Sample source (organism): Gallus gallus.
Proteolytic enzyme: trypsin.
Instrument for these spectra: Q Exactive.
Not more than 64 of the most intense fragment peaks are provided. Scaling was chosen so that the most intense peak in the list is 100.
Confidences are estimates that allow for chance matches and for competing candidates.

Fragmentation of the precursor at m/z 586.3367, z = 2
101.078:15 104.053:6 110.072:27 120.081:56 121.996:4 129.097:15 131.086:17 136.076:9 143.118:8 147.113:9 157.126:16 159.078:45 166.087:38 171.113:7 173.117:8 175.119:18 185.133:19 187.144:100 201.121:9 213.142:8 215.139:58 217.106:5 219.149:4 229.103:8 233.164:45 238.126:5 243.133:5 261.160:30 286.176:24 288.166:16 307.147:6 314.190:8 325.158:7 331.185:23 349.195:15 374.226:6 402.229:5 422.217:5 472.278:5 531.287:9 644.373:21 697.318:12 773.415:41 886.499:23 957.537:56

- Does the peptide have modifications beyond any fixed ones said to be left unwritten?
  No modifications to list.

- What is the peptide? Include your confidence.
  TLAIELENLR (99%)

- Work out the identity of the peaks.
  * 187.144 = a2+
* 215.139 = b2+
* 957.537 = y8+
* 773.415 = y6+
* 286.176 = b3+
* 886.499 = y7+
* 644.373 = y5+
* 175.119 = y1+
* 531.287 = y4+

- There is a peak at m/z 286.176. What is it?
  The ion b3+ accounts for m/z 286.176: the first 3 residues (TLA), charge 1+.

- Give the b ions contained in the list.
  b2 and b3.

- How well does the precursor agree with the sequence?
  Taking 586.3377 as the calculated m/z, the error equals -1.7 ppm.

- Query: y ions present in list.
  y1, y4, y5, y6, y7 and y8.